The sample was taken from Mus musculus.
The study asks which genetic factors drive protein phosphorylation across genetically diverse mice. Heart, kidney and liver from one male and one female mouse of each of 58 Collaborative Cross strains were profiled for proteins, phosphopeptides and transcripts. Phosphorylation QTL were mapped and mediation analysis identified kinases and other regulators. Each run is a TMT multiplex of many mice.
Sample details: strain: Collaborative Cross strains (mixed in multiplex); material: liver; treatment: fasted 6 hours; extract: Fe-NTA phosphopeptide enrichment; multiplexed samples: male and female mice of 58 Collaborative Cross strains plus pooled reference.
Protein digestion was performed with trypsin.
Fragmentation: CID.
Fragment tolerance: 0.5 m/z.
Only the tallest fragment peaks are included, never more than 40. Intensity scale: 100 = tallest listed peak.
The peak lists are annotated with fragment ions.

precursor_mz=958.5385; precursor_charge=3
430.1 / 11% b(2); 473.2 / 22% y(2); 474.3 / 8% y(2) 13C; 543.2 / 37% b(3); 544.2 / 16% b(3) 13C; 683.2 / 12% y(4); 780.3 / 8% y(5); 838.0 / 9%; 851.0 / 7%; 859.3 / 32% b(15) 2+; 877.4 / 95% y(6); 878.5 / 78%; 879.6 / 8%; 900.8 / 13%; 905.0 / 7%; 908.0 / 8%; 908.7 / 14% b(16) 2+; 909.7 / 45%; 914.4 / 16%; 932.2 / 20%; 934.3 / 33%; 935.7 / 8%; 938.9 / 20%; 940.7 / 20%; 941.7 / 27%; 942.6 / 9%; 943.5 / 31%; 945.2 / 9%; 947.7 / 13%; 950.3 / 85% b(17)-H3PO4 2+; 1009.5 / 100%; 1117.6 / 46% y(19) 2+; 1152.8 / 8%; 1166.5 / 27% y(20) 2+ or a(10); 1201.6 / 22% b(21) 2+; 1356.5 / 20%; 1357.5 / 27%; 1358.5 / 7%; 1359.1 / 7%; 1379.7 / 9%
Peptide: (tmt)-VTIPPPSSSVAISNHVT(ph)PPPIPK(tmt), 85%; else something else, 15%
PTMs: a TMT 6/10/11-plex tag on the N-terminus, phosphorylation on T17 and a TMT 6/10/11-plex tag on K23 | Elemental formula: C123[13C]8H216N29[15N]2O38P | Monoisotopic mass: 2872.5869 Da | Share of listed intensity explained: 44% | Protein: Adaptin ear-binding coat-associated protein 1 (Necap1, Q9CR95) | Taxon: Mus musculus | Precursor neutral mass: 2872.594 Da | Order not fixed by the main ion series: V1-T2, P5-H15, P20-I21, P22-K23